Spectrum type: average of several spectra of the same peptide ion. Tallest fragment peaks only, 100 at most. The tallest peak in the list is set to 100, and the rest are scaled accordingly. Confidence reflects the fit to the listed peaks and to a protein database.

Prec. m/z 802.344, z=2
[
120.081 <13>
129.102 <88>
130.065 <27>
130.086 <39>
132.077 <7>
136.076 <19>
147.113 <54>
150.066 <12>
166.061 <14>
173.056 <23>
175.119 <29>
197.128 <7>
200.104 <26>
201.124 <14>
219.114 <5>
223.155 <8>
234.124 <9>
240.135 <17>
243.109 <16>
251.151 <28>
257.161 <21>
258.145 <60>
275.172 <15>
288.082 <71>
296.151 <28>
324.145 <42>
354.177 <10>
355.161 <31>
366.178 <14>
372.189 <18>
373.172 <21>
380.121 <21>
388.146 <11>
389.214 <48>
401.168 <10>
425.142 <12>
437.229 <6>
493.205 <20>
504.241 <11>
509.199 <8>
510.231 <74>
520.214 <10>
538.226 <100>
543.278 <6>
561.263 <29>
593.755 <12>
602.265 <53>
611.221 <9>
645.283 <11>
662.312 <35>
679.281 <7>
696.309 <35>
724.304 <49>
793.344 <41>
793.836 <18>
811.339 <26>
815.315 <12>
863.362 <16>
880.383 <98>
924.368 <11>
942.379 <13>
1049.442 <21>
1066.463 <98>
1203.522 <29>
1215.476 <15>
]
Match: GDDIHWSMTGDNQK (prob. 99%)
Calculated mass: 1602.6733 Da
Cleavages seen: 12 of 13
Species: Escherichia coli
Order taken from the database: G1-D2
Peaks accounted for: y1-18 129.10; y1-17 130.09; y1 147.11; b2 173.06; int(IH-28) 223.16; int(NQ) 243.11; int(IH) 251.15; y2-18 257.16; y2-17 258.15; y2 275.17; b3 288.08; int(HW-28) 296.15; int(HW) 324.15; int(DIH) 366.18; y3-17 372.19; a4 373.17; int(TGDN) 388.15; y3 389.21; b4 401.17; int(IHW) 437.23; y4 504.24; a5 510.23; b5-18 520.21; b5 538.23; y5 561.26; y10-17^2 593.76; y10^2 602.27; y6-17 645.28; y6 662.31; a6 696.31; b6 724.30; y7 793.34; prec-17^2 793.84; b7 811.34; y8-17 863.36; y8 880.38; b8-18 924.37; b8 942.38; y9-17 1049.44; y9 1066.46; y10 1203.52; b11 1215.48

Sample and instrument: The sample material stems from Escherichia coli. Spectra were acquired by HCD fragmentation.